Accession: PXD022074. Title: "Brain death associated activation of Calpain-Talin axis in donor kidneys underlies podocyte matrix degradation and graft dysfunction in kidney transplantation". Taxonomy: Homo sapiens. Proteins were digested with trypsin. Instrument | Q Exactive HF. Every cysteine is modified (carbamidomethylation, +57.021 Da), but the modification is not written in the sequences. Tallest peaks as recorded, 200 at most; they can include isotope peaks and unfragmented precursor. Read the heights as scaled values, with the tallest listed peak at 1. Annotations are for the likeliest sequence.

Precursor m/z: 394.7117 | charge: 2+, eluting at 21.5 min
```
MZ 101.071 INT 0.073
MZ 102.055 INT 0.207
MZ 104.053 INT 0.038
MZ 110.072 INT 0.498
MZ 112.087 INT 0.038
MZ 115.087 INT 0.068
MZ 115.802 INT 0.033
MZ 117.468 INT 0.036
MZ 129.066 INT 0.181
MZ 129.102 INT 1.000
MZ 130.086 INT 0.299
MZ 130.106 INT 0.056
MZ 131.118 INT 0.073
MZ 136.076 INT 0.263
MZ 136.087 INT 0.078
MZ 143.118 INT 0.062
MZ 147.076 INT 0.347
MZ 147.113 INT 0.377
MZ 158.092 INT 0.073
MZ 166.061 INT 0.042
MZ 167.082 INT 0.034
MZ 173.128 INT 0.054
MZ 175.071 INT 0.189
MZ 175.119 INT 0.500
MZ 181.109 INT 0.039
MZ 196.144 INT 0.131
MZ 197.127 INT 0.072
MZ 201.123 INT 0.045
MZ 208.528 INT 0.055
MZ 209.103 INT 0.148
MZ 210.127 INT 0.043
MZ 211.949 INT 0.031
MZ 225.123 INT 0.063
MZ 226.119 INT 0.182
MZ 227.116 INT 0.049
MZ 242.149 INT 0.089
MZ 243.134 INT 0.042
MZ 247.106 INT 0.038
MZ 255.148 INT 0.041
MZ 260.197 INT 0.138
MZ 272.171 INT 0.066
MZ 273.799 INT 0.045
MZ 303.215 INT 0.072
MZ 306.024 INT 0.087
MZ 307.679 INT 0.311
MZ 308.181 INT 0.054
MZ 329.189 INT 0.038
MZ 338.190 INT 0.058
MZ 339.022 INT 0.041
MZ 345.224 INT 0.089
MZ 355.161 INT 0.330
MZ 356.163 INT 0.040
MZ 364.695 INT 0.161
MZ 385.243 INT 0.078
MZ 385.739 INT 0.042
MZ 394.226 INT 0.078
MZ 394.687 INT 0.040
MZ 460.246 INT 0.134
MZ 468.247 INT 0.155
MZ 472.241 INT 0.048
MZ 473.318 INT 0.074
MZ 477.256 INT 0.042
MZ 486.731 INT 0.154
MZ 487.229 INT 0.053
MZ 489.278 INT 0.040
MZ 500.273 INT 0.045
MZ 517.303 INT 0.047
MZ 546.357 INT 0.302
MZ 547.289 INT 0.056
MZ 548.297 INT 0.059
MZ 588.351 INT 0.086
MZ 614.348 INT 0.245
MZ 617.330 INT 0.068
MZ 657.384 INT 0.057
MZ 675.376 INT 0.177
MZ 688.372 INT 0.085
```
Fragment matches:
147.11  y(1) +K
260.20  y(2) +I
517.30  y(4) +QE
614.35  y(5) +P
307.68  y(5)++
175.07  b(2) +SS
129.10  y(1)-H2O
130.09  y(1)-NH3
500.27  y(4)-NH3
147.08  a(2)
355.16  internal PQE
468.25  internal PQEI
101.07  imm(Q)
102.06  imm(E)
130.11  y(1)-H2O iso1
308.18  y(5)++ iso1
356.16  internal PQE iso1
Possible sequences:
1. SSPQEIK (0.85)
Modified residues: none
Formula: C33H57N9O13
Mass error: +1.6 ppm
Cleavages seen: 4 of 6
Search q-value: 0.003
Source protein: Ubiquitin conjugation factor E4 A (UBE4A, Q14139)
Position in protein: 358-364
Neutral mass: 787.409 Da
Order not shown by the fragments: Q4-E5